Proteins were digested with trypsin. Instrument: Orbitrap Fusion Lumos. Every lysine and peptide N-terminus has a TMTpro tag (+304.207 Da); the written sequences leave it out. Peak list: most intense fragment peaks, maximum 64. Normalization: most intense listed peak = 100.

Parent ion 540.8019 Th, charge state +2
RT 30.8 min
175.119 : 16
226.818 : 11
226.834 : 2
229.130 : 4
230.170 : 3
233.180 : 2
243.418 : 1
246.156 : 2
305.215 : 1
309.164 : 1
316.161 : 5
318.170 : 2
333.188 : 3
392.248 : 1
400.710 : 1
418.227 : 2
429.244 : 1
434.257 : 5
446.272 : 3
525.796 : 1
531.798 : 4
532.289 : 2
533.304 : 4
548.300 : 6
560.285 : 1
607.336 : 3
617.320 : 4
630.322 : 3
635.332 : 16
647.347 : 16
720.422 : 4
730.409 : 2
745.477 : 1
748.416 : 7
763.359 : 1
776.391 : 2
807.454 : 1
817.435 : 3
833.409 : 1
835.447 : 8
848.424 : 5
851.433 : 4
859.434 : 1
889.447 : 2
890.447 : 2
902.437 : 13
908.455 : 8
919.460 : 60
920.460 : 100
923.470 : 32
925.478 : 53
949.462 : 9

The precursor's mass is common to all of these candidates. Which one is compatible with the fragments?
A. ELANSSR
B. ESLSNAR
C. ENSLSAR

C
Ion matches (b and y): 3 for A, 5 for B and 11 for C.

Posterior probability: 99%
Explained peaks:
ion	m/z
y1	175.119
y2-17	229.130
y2	246.156
tag ion	305.215
y3-17	316.161
y3	333.188
y4-17	429.244
b1	434.257
y4	446.272
parent-18(2+)	531.798
parent-17(2+)	532.289
y5	533.304
b2	548.300
a3	607.336
b3-18	617.320
y6-17	630.322
b3	635.332
y6	647.347
a4	720.422
b4-18	730.409
b4	748.416
a5	807.454
b5-18	817.435
b5	835.447